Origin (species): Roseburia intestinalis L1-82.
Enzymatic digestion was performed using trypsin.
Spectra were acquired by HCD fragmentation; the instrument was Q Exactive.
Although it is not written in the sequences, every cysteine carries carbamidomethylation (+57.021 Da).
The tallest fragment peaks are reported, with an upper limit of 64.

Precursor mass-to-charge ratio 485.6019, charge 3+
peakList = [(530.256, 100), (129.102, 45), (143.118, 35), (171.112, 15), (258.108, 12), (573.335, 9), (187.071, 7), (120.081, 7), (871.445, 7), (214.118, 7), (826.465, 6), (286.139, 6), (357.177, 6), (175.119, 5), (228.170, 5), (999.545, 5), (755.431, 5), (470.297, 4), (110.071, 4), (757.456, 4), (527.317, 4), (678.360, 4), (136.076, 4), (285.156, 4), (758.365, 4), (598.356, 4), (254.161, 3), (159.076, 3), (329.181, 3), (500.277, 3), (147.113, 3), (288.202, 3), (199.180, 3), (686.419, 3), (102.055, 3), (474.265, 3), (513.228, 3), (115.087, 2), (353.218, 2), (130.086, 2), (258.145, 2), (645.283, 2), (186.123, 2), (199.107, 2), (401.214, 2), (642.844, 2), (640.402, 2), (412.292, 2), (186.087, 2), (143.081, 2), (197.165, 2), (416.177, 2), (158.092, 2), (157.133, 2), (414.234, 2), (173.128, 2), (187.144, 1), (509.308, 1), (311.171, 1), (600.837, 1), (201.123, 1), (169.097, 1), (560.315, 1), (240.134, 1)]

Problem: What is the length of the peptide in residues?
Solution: 13 residues in total.

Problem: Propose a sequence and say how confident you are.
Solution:
1) VADAVKIIDPREE | 99%

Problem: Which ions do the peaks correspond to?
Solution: 530.256 = y4, 645.283 = y5, 758.365 = y6, 871.445 = y7, 999.545 = y8, 500.277 = y8²⁺, 642.844 = y11²⁺, 678.360 = y12²⁺, 171.112 = b2, 286.139 = b3, 357.177 = b4, 416.177 = y3-NH3, 513.228 = y4-NH3, 143.118 = a2, 258.145 = a3, 329.181 = a4, 159.076 = internal AD-CO, 187.071 = internal AD, 228.170 = internal VK, 254.161 = internal PR, 258.108 = internal ADA, 412.292 = internal AVKI, 414.234 = internal DAVK, 470.297 = internal KIID, 102.055 = Imm-E

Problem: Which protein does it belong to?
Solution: NIF system FeS cluster assembly NifU N-terminal domain-containing protein (RIL182_01791, C7GFG2), residues 218 to 230.